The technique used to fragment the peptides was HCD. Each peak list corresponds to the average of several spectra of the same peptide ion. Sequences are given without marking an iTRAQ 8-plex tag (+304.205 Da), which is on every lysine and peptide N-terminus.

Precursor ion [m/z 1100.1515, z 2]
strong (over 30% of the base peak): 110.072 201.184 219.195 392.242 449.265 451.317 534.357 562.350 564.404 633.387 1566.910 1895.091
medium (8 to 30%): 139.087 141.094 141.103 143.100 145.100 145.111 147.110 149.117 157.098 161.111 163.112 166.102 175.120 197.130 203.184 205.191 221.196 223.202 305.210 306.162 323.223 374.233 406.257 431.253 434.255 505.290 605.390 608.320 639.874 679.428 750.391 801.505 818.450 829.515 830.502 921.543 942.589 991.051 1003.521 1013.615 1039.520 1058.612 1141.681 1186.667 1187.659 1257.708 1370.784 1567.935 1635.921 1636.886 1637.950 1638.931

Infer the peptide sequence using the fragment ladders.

The neutral mass calculated from the precursor m/z 1100.1515 and charge 2+ is 2198.288 Da.

y ladder as read from the C-terminus, with water plus a proton (19.018) as the base:
y1 451.317: +432.299 = K(+304.21)
y2 564.404: +113.087 = L/I
y3 679.428: +115.024 = D
y5 921.543: +242.115 = a gap that may be E + L/I, or N + Q (this step gives no order)
y6 1058.612: +137.069 = H
y? 1186.667: +128.055 = a gap that may be Q, or A + G (this step gives no order)
y? 1257.708: +71.041 = A
y? 1370.784: +113.076 = L/I
y? 1566.910: +196.126 = a gap that may be P + V (this step gives no order)
y? 1637.950: +71.040 = A
The whole peptide (MH+) lies 561.35 above the last y ion, matching a gap that may be R + T, after taking off the terminal +304.21 (this step gives no order)

b ladder, starting at 1.007 for a proton, read from the N-terminus:
b1 392.242: +391.235 = S with the terminal +304.21
b2 449.265: +57.023 = G
b3 562.350: +113.085 = L/I
b4 633.387: +71.037 = A
b6 829.515: +196.128 = a gap that may be P + V (this step gives no order)
b7 942.589: +113.074 = L/I
b8 1013.615: +71.026 = A
b? 1141.681: +128.066 = a gap that may be Q, or A + G (this step gives no order)

Sequence with mass gaps: SGLA<gap 196.128>LA<gap 128.066>H<gap 242.115>DLK. Mass does not tell L from I, so L stands for either.

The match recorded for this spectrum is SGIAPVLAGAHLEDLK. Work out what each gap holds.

196.128 Da is PV, whose residues add up to 196.121.
128.066 Da is GA, whose residues add up to 128.059.
242.115 Da is LE, whose residues add up to 242.127.
The peptide's calculated mass is 2198.288 Da.

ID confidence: 99%
Marked peaks: [(451.317, "y1 +K"), (564.404, "y2 +L"), (679.428, "y3 +D"), (921.543, "y5 +LE"), (1058.612, "y6 +H"), (1186.667, "y8 +GA"), (1257.708, "y9 +A"), (1370.784, "y10 +L"), (1566.910, "y12 +PV"), (1637.950, "y13 +A"), (392.242, "b1 +S"), (449.265, "b2 +G"), (562.350, "b3 +I"), (633.387, "b4 +A"), (829.515, "b6 +PV"), (942.589, "b7 +L"), (1013.615, "b8 +A"), (1141.681, "b10 +GA"), (639.874, "b11 2+ +H"), (818.450, "b14 2+ +LED"), (431.253, "b2-H2O"), (534.357, "a3"), (605.390, "a4"), (801.505, "a6"), (197.130, "int(PV)"), (110.072, "imm H"), (305.210, "whole tag"), (1187.659, "y8 isotope"), (1567.935, "y12 isotope"), (1638.931, "y13 isotope")]